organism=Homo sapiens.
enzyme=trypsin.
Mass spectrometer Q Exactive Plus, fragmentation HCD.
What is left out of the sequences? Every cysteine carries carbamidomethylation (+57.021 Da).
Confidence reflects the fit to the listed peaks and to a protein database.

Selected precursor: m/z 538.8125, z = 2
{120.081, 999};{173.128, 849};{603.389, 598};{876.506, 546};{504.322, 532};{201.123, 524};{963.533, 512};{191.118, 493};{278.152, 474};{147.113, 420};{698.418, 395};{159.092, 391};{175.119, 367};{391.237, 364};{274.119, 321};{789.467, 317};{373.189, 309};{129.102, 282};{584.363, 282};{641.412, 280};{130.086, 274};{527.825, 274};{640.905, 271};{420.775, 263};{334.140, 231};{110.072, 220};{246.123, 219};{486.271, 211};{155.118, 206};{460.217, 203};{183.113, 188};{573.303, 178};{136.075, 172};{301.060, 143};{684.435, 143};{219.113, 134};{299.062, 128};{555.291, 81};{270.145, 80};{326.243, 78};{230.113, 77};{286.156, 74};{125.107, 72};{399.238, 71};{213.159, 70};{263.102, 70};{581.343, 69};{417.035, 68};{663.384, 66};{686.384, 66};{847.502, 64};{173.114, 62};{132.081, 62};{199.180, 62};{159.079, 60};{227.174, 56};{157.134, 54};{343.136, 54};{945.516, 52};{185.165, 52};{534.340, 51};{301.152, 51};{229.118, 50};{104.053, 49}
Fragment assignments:
104.053 M immonium
129.102 y1-H2O
130.086 y1-NH3
147.113 y1
159.092 W immonium
173.128 a2
183.113 b2-H2O
185.165 internal VL-CO
199.180 internal LL-CO
201.123 b2
213.159 internal VL
227.174 internal LL
246.123 internal SW-CO
270.145 b3-H2O
274.119 internal SW
278.152 y2
286.156 internal WV
326.243 internal VLL
373.189 internal SWV
391.237 y3
399.238 internal WVL
460.217 internal SSWV
486.271 internal SWVL
504.322 y4
555.291 b5-H2O
573.303 b5
603.389 y5
686.384 b6
789.467 y6
876.506 y7
945.516 y8-H2O
963.533 y8
Candidate: LSSWVLLMK, 99%
Modified residues: none
Molecular formula: C51H85N11O12S
Share of listed intensity explained: 59%
Bonds covered: 8 of 8
Neutral mass: 1075.610 Da